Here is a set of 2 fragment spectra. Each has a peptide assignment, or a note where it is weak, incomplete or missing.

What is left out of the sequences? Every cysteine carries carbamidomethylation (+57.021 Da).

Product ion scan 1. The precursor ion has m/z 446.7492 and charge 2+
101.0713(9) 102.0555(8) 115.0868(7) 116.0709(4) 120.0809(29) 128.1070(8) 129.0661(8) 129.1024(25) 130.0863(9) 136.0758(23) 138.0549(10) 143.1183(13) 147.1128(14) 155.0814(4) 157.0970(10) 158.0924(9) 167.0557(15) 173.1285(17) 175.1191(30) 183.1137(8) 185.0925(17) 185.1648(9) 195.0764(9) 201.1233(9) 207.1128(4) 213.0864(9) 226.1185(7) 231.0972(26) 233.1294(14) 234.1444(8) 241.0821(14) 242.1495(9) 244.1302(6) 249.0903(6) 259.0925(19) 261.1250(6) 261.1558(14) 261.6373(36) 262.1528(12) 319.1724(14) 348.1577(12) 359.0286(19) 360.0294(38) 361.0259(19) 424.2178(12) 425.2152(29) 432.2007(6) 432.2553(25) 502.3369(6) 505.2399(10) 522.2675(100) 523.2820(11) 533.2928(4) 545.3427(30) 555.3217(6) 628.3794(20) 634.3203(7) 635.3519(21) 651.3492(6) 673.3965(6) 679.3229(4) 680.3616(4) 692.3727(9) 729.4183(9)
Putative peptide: VTM(ox)LISGR
How sure: 0.90
Intensity explained: 20%; Stretches of unproven order: V1-T2, S6-G7
Marked peaks:
101.0713(9)[unknown] 102.0555(8)[unknown] 115.0868(7)[unknown] 116.0709(4)[unknown] 120.0809(29)[unknown] 128.1070(8)[unknown] 129.0661(8)[unknown] 129.1024(25)[unknown] 130.0863(9)[unknown] 136.0758(23)[unknown] 138.0549(10)[unknown] 143.1183(13)[unknown] 147.1128(14)[unknown] 155.0814(4)[unknown] 157.0970(10)[unknown] 158.0924(9)[y1-NH3] 167.0557(15)[unknown] 173.1285(17)[a2] 175.1191(30)[y1] 183.1137(8)[b2-H2O] 185.0925(17)[unknown] 185.1648(9)[unknown] 195.0764(9)[unknown] 201.1233(9)[b2] 207.1128(4)[unknown] 213.0864(9)[unknown] 226.1185(7)[unknown] 231.0972(26)[unknown] 233.1294(14)[unknown] 234.1444(8)[unknown] 241.0821(14)[unknown] 242.1495(9)[unknown] 244.1302(6)[unknown] 249.0903(6)[unknown] 259.0925(19)[unknown] 261.1250(6)[unknown] 261.1558(14)[unknown] 261.6373(36)[unknown] 262.1528(12)[unknown] 319.1724(14)[y3] 348.1577(12)[b3] 359.0286(19)[unknown] 360.0294(38)[unknown] 361.0259(19)[unknown] 424.2178(12)[unknown] 425.2152(29)[unknown] 432.2007(6)[unknown] 432.2553(25)[y4] 502.3369(6)[unknown] 505.2399(10)[unknown] 522.2675(100)[unknown] 523.2820(11)[unknown] 533.2928(4)[unknown] 545.3427(30)[y5] 555.3217(6)[unknown] 628.3794(20)[y6-CH4SO] 634.3203(7)[unknown] 635.3519(21)[unknown] 651.3492(6)[unknown] 673.3965(6)[unknown] 679.3229(4)[unknown] 680.3616(4)[unknown] 692.3727(9)[y6] 729.4183(9)[unknown]

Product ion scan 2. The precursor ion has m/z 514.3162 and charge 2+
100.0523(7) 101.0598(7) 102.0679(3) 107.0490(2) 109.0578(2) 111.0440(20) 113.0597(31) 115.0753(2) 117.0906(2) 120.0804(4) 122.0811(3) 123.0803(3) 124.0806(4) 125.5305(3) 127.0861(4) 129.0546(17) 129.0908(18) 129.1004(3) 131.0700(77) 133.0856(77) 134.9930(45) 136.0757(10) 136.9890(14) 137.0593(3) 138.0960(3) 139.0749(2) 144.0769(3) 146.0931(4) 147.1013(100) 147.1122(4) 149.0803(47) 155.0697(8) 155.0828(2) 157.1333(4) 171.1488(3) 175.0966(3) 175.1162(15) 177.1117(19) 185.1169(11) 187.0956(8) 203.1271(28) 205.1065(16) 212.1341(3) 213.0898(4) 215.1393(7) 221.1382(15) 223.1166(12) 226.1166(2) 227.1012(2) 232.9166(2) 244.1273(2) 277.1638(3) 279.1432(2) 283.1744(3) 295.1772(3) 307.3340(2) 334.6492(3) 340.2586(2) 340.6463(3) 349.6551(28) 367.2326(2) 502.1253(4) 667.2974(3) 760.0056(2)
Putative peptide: not identified

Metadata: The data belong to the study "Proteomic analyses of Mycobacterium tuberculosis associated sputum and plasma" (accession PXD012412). The study's record names Mycobacterium tuberculosis and Homo sapiens. The proteins underwent trypsin digestion. Peptides were fragmented with HCD and the spectra were recorded on Q Exactive.